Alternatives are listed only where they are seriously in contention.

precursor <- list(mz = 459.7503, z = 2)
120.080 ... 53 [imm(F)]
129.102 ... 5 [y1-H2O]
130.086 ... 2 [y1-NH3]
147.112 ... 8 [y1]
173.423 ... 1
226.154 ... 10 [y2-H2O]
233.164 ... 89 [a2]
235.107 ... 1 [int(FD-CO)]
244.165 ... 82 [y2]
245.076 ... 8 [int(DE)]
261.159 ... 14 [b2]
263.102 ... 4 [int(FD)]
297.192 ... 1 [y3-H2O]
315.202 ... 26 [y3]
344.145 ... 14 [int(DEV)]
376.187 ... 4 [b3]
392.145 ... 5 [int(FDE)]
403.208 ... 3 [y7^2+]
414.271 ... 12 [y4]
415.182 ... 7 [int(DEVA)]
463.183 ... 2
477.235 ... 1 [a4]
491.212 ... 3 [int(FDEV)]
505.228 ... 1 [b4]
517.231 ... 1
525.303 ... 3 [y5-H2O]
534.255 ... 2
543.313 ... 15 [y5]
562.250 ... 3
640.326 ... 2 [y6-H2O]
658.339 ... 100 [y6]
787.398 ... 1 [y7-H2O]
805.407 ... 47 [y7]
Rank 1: LFDEVAPK [98%]
PTMs: none | Intensity explained: 98% | Bonds covered: 7 of 7 | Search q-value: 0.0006 | Observed mass: 917.486 Da | Order taken from the database: none

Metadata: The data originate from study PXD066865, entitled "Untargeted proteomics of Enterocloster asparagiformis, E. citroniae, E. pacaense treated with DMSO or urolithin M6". The protein sample was treated with trypsin for digestion. Analysis was carried out on Orbitrap Fusion.